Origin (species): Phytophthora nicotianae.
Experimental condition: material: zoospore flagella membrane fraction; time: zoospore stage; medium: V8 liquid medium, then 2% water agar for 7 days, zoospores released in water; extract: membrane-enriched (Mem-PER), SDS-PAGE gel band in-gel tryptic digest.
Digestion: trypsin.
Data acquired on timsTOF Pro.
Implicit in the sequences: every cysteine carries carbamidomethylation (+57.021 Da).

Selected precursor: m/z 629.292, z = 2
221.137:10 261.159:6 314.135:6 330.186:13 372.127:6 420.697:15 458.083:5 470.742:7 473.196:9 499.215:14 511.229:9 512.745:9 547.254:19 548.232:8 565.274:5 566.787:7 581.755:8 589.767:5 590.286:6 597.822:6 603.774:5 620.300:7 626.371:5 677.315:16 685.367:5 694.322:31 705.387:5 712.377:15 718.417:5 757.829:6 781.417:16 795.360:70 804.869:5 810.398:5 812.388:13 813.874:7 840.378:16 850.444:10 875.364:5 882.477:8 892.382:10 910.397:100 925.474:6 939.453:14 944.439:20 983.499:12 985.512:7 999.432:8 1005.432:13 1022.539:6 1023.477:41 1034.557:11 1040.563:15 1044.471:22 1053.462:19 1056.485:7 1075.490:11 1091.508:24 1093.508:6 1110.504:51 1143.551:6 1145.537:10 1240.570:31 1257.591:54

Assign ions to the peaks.
y2	261.159
y5	547.254
y6	694.322
y7	795.360
y8	910.397
y9	1023.477
y10	1110.504
y4-NH3	473.196
y8-H2O	892.382
y10-NH3	1093.508
b3-H2O	330.186
p-H2O(2+)	620.300
p	1257.591

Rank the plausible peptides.
FSIDTFGNDNK
Confidence: 99%

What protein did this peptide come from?
Calcium-transporting ATPase (AM587_10009303, W2JB51), residues 338 to 348.